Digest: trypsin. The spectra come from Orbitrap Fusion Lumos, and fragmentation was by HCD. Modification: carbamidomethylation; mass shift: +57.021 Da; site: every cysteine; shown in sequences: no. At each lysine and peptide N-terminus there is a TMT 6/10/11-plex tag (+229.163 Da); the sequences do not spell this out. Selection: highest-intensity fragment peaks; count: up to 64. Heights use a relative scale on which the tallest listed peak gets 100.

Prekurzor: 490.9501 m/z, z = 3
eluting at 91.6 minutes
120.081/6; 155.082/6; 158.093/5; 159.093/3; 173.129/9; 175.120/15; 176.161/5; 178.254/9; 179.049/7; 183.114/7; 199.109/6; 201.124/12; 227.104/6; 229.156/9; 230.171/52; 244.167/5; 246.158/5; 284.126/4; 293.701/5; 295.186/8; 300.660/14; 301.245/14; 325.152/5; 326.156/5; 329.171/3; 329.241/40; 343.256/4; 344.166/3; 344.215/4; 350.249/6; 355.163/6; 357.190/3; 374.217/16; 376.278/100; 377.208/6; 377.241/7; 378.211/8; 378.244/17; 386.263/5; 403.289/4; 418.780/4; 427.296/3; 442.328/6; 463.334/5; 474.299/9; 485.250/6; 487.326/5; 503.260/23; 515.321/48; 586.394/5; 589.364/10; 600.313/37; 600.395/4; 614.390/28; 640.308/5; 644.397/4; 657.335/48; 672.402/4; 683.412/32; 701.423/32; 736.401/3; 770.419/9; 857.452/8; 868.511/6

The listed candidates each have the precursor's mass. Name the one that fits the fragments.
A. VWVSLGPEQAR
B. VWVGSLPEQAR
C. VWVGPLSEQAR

The answer is A. In terms of matched b and y ions, the counts are 14 for A, 10 for B and 8 for C.

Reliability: 99%
Assigned peaks: internal GP (155.082), y1-NH3 (158.093), immonium W (159.093), internal SL-CO (173.129), y1 (175.120), internal SL-H2O (183.114), internal PE-CO (199.109), internal SL (201.124), internal PE (227.104), whole tag (230.171), y2 (246.158), internal GPE (284.126), y5²⁺ (300.660), a1 (301.245), y6²⁺ (329.171), b1 (329.241), internal PEQ (355.163), y3-NH3 (357.190), y3 (374.217), y4-H2O (485.250), a2 (487.326), y4 (503.260), b2 (515.321), a3 (586.394), y5 (600.313), b3 (614.390), y6-NH3 (640.308), y6 (657.335), b4-H2O (683.412), b4 (701.423), y7 (770.419), y8 (857.452)